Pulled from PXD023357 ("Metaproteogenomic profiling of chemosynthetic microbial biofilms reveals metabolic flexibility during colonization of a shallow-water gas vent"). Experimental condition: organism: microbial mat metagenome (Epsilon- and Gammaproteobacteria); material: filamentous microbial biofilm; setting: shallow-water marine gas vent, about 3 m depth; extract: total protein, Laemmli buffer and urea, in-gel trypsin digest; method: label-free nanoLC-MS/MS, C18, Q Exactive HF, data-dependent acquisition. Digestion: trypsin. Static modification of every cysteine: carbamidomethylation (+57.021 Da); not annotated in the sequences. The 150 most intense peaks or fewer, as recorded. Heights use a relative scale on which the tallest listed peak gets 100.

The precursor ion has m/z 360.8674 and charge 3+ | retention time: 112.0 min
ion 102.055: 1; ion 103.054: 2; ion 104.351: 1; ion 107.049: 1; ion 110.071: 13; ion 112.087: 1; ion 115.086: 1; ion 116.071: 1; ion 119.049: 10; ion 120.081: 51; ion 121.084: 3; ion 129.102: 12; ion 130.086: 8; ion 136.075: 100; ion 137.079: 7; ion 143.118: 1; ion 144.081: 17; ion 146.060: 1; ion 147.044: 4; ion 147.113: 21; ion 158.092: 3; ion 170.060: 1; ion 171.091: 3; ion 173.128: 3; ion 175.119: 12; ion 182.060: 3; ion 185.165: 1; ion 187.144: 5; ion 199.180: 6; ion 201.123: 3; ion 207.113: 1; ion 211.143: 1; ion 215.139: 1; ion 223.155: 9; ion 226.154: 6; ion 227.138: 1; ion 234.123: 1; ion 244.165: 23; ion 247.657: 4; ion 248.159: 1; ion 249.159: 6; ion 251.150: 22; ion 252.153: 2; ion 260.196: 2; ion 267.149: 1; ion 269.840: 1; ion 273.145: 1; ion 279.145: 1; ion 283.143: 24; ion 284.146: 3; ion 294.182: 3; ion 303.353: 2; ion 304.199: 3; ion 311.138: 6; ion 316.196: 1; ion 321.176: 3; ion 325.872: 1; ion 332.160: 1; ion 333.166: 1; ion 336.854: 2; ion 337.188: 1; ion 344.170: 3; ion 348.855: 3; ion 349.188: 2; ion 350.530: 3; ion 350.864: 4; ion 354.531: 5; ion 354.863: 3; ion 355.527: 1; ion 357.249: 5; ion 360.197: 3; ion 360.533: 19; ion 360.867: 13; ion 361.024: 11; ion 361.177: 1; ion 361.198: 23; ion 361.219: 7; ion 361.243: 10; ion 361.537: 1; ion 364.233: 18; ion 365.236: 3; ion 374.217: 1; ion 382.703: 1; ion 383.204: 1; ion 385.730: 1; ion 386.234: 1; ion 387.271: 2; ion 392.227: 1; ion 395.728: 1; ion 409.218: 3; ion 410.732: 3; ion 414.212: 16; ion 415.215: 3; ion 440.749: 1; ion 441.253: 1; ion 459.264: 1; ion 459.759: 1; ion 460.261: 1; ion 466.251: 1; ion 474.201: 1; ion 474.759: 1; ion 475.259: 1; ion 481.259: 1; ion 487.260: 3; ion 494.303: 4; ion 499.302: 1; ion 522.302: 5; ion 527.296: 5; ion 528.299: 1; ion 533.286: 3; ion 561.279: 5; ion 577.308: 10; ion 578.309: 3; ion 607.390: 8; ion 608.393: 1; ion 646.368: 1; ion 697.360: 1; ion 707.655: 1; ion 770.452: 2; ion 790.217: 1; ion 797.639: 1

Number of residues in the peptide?
Number of residues: 8.

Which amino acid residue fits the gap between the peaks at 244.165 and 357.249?
Here the gap is 113.084, a match for leucine or isoleucine (L/I) with its residue mass of 113.084.

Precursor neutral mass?
The m/z less the proton mass (1.00728), all multiplied by 3, is 1079.580 Da.

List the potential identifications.
YFYLHIPK, 99%

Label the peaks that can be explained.
m/z 110.071: imm(H)
m/z 120.081: imm(F)
m/z 121.084: imm(F) 13C
m/z 129.102: y1-H2O
m/z 130.086: y1-NH3
m/z 136.075: imm(Y)
m/z 137.079: imm(Y) 13C
m/z 147.113: y1
m/z 211.143: IP internal
m/z 223.155: LH-CO internal
m/z 226.154: y2-H2O
m/z 227.138: y2-NH3
m/z 244.165: y2
m/z 247.657: y4++
m/z 248.159: y4++ 13C
m/z 251.150: LH internal
m/z 252.153: LH internal 13C
m/z 283.143: a2
m/z 284.146: a2 13C
m/z 304.199: y5++
m/z 311.138: b2
m/z 357.249: y3
m/z 360.867: precursor+++
m/z 364.233: LHI internal
m/z 365.236: LHI internal 13C
m/z 385.730: y6++
m/z 386.234: y6++ 13C
m/z 414.212: YLH internal
m/z 415.215: YLH internal 13C
m/z 459.264: y7++
m/z 474.201: b3
m/z 494.303: y4
m/z 527.296: YLHI internal
m/z 528.299: YLHI internal 13C
m/z 561.279: FYLH internal
m/z 607.390: y5
m/z 608.393: y5 13C
m/z 770.452: y6

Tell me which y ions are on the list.
y1, y2, y3, y4, y5, y6 and y7.

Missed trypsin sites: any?
Zero.

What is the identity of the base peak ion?
That's imm(Y) at m/z 136.075, in other words the immonium ion of tyrosine.

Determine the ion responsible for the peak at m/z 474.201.
That's b3 at m/z 474.201, in other words the first 3 residues (YFY), charge 1+.